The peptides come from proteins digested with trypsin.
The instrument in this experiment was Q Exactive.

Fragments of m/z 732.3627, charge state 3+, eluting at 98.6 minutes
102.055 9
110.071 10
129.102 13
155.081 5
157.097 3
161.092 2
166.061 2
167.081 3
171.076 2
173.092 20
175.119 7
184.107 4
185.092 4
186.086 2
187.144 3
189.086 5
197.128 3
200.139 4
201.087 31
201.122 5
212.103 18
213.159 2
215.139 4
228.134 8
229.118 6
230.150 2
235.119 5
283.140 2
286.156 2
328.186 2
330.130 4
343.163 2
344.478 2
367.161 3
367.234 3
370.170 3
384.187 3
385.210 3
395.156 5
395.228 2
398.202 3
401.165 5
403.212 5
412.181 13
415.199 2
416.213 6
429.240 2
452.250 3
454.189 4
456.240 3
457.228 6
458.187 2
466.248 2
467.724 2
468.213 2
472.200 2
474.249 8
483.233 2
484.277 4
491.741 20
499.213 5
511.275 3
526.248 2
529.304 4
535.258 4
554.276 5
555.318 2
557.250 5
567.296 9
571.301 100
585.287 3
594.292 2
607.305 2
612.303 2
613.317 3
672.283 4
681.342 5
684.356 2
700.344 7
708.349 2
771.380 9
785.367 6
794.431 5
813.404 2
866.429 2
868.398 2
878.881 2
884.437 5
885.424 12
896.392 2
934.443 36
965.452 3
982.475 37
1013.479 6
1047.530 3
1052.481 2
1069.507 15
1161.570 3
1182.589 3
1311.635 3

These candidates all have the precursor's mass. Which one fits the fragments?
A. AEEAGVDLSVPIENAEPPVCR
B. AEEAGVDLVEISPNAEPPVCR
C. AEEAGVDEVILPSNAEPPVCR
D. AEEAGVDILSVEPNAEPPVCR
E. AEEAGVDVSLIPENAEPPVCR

Option B, AEEAGVDLVEISPNAEPPVCR.

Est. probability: 99%
Annotated peaks:
y5	571.301
y9	982.475
b2	201.087
a2	173.092
y9++	491.741
internal PN	212.103
y10	1069.507
internal PNAE	412.181
internal GV-CO	129.102
y8	885.424
y7	771.380
immonium E	102.055
y4	474.249
internal AGV	228.134
y1	175.119
y6	700.344
y4-NH3++	229.118
internal DLVE	457.228
b8	785.367
b10	1013.479
y5-NH3	554.276
b9	884.437
internal IS	201.122
b4	401.165
b3	330.130
y10++	535.258
internal PN-CO	184.107
b7	672.283
internal SP	185.092
y12	1311.635
y11	1182.589
internal SPNA	370.170
internal PV	197.128
y4-H2O	456.240
internal GVDL	385.210
internal GV	157.097
internal SP-H2O	167.081
y9-NH3	965.452
internal NA	186.086
internal PNA	283.140
b5	458.187
y9-NH3++	483.233
internal VDL	328.186
b9-H2O	866.429
y10-NH3	1052.481
y5++	286.156
internal AGVD	343.163
y8-NH3	868.398
internal LV	213.159
y10-H2O++	526.248
Looks chimeric with: STLNLPETGFPMR, 2+, precursor 731.88. Ions: b2 189.086, y3 403.212, b4 416.213, y5 607.305, y6 708.349, y8 934.443, y9 1047.530, y10 1161.570